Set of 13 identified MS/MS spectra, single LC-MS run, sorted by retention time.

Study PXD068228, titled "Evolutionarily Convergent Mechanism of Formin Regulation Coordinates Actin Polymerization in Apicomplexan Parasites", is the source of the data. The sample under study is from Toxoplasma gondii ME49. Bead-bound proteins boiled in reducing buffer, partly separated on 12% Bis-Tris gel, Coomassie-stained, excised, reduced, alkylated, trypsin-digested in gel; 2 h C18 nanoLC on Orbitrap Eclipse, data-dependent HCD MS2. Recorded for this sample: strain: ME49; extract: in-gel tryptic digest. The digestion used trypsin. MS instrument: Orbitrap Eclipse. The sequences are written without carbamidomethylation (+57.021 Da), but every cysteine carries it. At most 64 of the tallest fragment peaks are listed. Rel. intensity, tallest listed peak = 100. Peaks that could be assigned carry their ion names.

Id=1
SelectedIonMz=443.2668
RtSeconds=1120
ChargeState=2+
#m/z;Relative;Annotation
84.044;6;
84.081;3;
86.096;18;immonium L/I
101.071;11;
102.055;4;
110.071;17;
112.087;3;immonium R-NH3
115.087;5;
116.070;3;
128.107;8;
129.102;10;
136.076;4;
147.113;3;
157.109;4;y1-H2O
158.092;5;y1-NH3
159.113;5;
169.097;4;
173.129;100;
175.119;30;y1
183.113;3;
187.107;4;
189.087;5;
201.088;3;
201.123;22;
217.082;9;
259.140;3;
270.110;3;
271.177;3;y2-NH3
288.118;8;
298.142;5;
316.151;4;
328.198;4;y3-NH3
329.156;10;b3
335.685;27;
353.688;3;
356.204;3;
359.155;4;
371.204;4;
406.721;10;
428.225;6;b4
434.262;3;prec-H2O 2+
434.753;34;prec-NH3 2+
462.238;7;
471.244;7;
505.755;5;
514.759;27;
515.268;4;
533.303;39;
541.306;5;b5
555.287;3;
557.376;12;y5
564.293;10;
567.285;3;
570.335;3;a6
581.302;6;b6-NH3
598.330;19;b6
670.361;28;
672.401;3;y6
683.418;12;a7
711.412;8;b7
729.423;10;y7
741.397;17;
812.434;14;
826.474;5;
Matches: {"RGDVIGIR": "99%"}
Mass error: -0.2 ppm; Bond coverage: 7 of 7; From protein: Lysine--tRNA ligase (TGME49_205710, S8F2I2)
Likely co-fragmented peptide: TVVSEAAHGTVTR, charge 3, m/z 443.24; its peaks: b2 = 201.123, y5 = 533.303, y6 = 670.361, y7 = 741.397, y8 = 812.434

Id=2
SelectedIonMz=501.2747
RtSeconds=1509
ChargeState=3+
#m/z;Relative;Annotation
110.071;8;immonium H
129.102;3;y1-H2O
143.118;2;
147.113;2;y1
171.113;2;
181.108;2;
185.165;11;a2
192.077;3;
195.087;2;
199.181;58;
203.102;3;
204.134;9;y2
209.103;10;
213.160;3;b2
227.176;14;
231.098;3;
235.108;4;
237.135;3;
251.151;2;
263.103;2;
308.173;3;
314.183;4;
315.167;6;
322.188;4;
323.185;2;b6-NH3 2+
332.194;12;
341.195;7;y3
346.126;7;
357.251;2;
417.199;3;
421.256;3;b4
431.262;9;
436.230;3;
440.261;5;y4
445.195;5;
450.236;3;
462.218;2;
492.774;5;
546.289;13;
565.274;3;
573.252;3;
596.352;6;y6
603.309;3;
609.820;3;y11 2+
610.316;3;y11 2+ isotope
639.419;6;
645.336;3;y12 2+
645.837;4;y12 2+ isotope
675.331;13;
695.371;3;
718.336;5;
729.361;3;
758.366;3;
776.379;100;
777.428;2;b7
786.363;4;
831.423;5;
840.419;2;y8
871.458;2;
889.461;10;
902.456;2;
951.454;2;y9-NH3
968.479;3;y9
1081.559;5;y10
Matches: {"LVAHLQDEGVVHGK": "99%"}
Mass error: -1.7 ppm; Bond coverage: 11 of 13

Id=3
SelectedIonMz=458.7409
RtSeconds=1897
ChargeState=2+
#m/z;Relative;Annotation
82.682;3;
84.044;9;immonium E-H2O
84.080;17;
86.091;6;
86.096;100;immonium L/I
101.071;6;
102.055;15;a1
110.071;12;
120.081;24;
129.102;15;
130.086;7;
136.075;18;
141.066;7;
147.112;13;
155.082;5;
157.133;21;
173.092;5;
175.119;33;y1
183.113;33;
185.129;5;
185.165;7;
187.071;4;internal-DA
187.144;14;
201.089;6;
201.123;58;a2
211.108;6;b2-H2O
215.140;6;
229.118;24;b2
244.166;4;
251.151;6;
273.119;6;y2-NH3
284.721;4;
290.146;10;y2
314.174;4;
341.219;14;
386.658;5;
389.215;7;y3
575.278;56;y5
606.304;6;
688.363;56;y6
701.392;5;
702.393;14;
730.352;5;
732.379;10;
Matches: {"EVLDAVDR": "99%"}
Mass error: +1.2 ppm; Bond coverage: 5 of 7; From protein: Myosin head (Motor domain) domain-containing protein (TGME49_291020, S8F3J9)

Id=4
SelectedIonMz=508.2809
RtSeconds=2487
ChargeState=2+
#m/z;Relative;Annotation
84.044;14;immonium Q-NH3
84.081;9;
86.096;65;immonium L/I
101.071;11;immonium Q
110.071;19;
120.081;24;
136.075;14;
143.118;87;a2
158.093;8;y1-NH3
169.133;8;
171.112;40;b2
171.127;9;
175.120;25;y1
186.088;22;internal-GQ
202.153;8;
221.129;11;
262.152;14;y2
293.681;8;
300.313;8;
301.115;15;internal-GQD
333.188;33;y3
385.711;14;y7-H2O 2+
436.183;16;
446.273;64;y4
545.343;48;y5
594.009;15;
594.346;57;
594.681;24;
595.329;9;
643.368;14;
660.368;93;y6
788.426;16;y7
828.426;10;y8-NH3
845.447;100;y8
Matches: {"GLGQDVLASR": "99%"}
Mass error: +1.4 ppm; Bond coverage: 8 of 9; From protein: Uncharacterized protein (TGME49_222050, S8GJL0)

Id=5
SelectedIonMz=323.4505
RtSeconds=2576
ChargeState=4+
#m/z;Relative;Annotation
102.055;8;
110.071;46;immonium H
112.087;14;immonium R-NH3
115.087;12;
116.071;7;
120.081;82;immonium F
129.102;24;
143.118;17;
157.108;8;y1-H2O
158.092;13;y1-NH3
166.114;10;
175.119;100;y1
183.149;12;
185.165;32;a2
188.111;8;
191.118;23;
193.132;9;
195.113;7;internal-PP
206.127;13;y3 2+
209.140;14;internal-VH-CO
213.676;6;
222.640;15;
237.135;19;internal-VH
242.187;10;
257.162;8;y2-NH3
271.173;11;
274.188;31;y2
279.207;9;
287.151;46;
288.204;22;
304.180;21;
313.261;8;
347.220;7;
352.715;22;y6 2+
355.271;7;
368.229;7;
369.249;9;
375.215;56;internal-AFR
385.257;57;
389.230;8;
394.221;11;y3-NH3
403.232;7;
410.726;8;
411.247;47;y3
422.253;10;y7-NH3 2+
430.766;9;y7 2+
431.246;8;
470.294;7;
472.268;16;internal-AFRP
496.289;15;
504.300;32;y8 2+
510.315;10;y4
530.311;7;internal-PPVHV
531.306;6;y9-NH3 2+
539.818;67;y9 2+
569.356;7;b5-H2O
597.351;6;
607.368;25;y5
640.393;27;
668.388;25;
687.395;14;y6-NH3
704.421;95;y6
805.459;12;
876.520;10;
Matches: {"LVAFRPPVHVR": "99%"}
Mass error: +0.6 ppm; Bond coverage: 9 of 10; From protein: Uncharacterized protein (TGME49_225690, S8G5U5)

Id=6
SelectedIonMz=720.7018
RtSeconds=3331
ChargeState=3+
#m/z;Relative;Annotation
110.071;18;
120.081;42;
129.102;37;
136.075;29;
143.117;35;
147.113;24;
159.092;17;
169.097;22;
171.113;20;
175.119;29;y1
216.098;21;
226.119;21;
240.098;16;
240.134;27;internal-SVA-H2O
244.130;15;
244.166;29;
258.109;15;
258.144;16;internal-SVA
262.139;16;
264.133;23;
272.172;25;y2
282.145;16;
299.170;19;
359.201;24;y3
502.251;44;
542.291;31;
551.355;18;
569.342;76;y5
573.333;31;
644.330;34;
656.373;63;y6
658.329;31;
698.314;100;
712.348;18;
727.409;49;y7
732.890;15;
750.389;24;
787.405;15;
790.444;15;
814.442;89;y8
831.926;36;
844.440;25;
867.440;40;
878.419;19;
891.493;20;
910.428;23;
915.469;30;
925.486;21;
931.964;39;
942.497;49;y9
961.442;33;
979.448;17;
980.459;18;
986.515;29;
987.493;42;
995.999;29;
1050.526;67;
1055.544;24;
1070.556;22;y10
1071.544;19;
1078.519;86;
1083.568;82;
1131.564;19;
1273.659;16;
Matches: {"GTSSVAGLSQTTQQSASPLSPR": "90%"}
Mass error: +0.8 ppm; Bond coverage: 9 of 21; From protein: Alveolin domain containing intermediate filament IMC9 (ALV6, S8EUK4)
Likely co-fragmented peptide: REPDAEPPSVPAASLAAPEEK, charge 3, m/z 721.03; its peaks: y1 = 147.113, y4 = 502.251, b6 = 698.314, y8 = 844.440, b9 = 979.448, y10 = 986.515, b10 = 1078.519, y11 = 1083.568

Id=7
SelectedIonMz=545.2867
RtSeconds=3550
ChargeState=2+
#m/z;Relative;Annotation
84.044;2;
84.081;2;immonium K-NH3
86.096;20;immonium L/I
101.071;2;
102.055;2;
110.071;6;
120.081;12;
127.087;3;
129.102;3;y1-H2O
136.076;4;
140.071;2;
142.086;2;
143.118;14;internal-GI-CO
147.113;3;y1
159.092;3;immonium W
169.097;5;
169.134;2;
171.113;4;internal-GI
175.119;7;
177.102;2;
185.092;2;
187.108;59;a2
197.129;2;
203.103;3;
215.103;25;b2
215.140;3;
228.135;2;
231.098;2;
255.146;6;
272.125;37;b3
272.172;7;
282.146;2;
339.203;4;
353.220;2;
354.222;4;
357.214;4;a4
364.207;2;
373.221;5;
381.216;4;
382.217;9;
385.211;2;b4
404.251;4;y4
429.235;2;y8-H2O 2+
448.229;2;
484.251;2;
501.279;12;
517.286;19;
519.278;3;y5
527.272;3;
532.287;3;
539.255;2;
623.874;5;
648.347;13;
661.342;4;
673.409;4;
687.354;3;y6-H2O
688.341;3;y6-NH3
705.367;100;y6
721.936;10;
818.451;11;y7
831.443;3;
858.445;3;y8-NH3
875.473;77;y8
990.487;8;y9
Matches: {"VDGIWDSAVK": "90%", "DVGLGFQTPR": "5%"}
The fragments do not clearly separate these candidates.
Mass error: +7.9 ppm; Bond coverage: 7 of 9; From protein: Armadillo interacting protein (TGME49_309190, A0A0N5EAW5)

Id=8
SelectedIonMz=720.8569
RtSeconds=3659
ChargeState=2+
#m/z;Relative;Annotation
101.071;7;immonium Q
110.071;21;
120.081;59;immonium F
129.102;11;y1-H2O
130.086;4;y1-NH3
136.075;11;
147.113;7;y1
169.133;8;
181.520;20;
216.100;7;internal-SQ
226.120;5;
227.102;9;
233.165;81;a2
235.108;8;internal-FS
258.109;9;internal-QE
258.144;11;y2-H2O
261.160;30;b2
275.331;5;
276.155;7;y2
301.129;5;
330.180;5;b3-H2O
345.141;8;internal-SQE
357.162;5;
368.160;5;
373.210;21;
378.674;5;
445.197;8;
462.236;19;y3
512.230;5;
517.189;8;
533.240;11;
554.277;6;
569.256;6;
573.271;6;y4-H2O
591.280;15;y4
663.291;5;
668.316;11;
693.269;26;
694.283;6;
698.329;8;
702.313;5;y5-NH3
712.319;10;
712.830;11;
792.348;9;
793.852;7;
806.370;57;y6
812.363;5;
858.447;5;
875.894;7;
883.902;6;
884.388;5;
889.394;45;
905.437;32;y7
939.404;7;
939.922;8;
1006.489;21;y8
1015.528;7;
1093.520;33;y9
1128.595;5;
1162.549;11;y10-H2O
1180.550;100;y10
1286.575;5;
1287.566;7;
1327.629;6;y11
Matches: {"LFSSTVSQEWEK": "99%"}
Mass error: +4.2 ppm; Bond coverage: 10 of 11

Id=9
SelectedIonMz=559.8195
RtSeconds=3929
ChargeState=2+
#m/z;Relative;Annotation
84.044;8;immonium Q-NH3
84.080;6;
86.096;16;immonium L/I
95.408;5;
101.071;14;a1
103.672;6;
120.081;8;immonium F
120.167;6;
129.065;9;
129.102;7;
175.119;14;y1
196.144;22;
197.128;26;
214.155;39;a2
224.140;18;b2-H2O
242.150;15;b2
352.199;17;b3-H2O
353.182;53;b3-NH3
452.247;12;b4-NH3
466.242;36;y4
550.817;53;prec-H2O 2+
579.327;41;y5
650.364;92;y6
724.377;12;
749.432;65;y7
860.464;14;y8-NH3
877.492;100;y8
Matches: {"QIQVALGSFR": "99%"}
Mass error: +0.0 ppm; Bond coverage: 6 of 9; From protein: Choline transporter-like protein (TGME49_220930, S8FAW6)

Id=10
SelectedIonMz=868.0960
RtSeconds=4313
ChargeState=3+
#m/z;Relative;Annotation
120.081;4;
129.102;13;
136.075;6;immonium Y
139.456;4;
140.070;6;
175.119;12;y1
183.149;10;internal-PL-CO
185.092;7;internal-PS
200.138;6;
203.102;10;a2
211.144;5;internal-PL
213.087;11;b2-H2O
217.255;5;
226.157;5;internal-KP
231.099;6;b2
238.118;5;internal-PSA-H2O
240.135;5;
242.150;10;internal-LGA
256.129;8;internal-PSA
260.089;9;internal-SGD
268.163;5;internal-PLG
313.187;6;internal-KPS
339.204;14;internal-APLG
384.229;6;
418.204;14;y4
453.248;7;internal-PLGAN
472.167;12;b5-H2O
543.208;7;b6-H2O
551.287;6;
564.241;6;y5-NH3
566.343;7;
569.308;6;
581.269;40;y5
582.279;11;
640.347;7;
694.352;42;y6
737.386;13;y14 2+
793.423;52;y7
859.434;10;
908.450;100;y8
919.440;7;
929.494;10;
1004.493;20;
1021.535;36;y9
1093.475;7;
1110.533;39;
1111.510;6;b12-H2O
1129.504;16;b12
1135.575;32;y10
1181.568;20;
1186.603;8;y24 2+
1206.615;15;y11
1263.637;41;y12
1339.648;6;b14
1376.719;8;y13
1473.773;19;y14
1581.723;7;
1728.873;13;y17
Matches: {"ETSGDAGQKPSAPLGANIDVIYGGER": "99%"}
Mass error: -0.3 ppm; Bond coverage: 14 of 25; From protein: RNA helicase (TGME49_221660, S8GJH3)

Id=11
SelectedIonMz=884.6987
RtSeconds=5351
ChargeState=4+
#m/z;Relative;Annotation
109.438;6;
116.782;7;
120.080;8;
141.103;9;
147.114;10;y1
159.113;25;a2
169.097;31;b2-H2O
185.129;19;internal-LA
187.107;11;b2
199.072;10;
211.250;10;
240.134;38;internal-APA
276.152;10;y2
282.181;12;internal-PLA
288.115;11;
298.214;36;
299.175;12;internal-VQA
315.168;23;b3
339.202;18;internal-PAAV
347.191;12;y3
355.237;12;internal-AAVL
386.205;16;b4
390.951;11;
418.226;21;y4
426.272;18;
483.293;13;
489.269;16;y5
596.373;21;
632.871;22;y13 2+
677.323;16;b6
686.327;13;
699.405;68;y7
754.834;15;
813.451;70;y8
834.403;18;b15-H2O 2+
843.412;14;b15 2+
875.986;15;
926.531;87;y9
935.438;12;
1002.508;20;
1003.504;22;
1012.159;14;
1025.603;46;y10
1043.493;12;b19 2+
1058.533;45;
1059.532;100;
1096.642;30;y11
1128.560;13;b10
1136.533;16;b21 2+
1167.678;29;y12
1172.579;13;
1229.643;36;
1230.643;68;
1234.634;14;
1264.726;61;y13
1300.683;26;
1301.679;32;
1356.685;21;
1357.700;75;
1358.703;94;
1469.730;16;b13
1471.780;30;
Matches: {"SVQAQYSQVHQNVSELADTDAPAAVLNPLAAAEK": "99%"}
Mass error: +1.9 ppm; Bond coverage: 20 of 33; From protein: XPA binding protein 2 family protein (TGME49_305240, A0A125YX83)

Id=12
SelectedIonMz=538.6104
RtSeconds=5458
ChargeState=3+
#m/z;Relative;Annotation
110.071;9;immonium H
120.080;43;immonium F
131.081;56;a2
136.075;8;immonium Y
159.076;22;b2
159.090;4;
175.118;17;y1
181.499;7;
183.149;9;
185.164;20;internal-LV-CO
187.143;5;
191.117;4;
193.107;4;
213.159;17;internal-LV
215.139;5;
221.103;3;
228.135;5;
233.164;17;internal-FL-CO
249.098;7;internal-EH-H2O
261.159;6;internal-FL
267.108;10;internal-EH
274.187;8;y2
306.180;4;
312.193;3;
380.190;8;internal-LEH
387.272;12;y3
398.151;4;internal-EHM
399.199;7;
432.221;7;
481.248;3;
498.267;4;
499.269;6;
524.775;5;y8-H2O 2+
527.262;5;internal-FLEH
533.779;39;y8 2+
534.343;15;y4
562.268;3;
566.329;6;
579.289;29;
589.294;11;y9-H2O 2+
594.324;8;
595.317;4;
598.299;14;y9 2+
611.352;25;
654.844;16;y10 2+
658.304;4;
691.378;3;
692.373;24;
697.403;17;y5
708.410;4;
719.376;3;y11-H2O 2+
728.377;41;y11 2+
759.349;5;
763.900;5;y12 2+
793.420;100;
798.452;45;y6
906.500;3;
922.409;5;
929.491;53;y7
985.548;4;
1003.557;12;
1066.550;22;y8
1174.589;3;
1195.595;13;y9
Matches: {"SAFLEHMTYFLVR": "99%"}
Mass error: +1.4 ppm; Bond coverage: 12 of 12; From protein: Uncharacterized protein (TGME49_268830, S8F0X4)

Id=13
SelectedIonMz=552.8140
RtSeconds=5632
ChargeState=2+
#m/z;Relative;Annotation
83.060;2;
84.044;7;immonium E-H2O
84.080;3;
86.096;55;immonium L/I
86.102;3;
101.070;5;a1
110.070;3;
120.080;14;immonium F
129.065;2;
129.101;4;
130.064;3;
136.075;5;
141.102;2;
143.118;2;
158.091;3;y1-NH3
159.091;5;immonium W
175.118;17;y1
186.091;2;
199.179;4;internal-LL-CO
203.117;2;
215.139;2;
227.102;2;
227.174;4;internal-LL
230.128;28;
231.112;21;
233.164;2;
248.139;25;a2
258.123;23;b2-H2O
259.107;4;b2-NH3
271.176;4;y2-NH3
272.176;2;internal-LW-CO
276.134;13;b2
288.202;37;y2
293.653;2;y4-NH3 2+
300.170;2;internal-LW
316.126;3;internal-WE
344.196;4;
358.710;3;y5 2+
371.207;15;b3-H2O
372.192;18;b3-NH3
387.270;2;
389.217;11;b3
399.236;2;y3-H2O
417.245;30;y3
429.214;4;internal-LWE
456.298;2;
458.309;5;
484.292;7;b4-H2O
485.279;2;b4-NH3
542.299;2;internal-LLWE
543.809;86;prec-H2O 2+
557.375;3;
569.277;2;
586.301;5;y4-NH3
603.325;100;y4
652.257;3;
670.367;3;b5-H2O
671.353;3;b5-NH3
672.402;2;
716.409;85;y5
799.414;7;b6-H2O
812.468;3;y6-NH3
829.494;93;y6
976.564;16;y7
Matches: {"QFLLWELR": "99%"}
Mass error: +0.6 ppm; Bond coverage: 7 of 7; From protein: PLU-1 family protein (TGME49_253750, S8F7G4)